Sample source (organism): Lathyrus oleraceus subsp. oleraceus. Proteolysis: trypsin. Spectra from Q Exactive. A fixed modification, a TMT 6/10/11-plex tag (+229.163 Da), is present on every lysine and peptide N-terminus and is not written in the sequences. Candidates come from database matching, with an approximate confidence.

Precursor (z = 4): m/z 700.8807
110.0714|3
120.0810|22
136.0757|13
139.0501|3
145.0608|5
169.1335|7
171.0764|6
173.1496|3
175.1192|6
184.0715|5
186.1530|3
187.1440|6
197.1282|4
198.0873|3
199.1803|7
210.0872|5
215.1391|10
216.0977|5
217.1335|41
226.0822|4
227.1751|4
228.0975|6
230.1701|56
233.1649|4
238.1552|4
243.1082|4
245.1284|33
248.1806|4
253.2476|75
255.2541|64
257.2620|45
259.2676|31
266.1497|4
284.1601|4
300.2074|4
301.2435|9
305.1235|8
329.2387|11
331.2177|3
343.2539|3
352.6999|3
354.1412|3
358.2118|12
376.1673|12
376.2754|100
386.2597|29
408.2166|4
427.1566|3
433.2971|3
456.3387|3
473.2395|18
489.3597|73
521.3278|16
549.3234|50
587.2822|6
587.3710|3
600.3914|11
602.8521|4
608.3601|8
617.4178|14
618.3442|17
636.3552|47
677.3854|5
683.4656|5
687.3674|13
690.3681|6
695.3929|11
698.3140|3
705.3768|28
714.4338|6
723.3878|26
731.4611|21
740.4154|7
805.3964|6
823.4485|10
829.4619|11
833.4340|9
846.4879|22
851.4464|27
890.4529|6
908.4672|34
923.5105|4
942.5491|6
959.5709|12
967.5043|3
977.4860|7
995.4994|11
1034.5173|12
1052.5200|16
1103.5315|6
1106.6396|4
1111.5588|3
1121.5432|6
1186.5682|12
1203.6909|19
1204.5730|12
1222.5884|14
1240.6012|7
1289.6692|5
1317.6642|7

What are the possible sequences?
VGYSSQGSGSTLIMPFLDNQLK
Est. probability: 99%
Other possibilities: nothing close

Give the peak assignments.
immonium F at 120.08, immonium Y at 136.08, GS internal at 145.06, TL-CO internal at 187.14, TL-H2O internal at 197.13, SQ-H2O internal at 198.09, LI-CO internal at 199.18, TL internal at 215.14, SQ internal at 216.10, PF-CO internal at 217.13, LI internal at 227.18, whole tag at 230.17, NQ internal at 243.11, PF internal at 245.13, a1 at 301.24, b1 at 329.24, PFL internal at 358.21, MPF internal at 376.17, y1 at 376.28, b2 at 386.26, PFLD internal at 473.24, y2 at 489.36, a3 at 521.33, b3 at 549.32, PFLDN internal at 587.28, y3-NH3 at 600.39, a4 at 608.36, y3 at 617.42, b4-H2O at 618.34, b4 at 636.36, a5 at 695.39, b5-H2O at 705.38, y4-NH3 at 714.43, b5 at 723.39, y4 at 731.46, a6 at 823.45, y5-NH3 at 829.46, b6-H2O at 833.43, y5 at 846.49, b6 at 851.45, b7-H2O at 890.45, b7 at 908.47, y6-NH3 at 942.55, y6 at 959.57, a8 at 967.50, b8-H2O at 977.49, b8 at 995.50, b9-H2O at 1034.52, b9 at 1052.52, y7 at 1106.64, b10-H2O at 1121.54, y8 at 1203.69, b11-H2O at 1222.59, b11 at 1240.60

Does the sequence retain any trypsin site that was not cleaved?
None present.

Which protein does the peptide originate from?
Proteasome subunit beta (KIW84_057504, A0A9D4X3D1, Pisum sativum), residues 139 to 160.